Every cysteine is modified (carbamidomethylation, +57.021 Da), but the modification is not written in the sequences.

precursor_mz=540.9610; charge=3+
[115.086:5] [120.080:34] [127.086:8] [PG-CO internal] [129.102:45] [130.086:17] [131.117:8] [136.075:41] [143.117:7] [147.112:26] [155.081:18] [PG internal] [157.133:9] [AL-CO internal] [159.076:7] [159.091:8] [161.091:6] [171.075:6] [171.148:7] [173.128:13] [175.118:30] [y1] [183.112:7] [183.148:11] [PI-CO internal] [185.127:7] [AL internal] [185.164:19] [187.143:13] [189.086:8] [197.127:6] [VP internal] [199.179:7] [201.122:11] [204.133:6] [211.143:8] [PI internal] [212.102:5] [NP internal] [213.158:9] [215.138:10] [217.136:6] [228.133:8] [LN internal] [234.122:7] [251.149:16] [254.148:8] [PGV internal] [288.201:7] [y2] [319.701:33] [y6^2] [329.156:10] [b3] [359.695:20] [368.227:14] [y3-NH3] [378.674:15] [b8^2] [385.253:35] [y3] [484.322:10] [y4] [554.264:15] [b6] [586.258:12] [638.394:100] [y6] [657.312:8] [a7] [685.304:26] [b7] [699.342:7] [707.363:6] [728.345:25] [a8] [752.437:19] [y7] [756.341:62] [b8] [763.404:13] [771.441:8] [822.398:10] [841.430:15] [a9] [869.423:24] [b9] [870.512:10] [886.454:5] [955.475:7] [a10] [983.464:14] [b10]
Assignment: DGRPGAMALNPGVPIR
Est. probability: 0.99
PTMs: none
Chemical formula: C69H117N23O20S
Theoretical neutral mass: 1619.8566 Da
Intensity explained: 56%
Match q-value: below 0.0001
Taxon: Sparus aurata
Neutral mass: 1619.861 Da

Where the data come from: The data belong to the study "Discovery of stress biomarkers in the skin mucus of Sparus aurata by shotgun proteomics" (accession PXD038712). The sample was prepared from Sparus aurata. The protein sample was treated with trypsin for digestion. The peptides were measured on Q Exactive.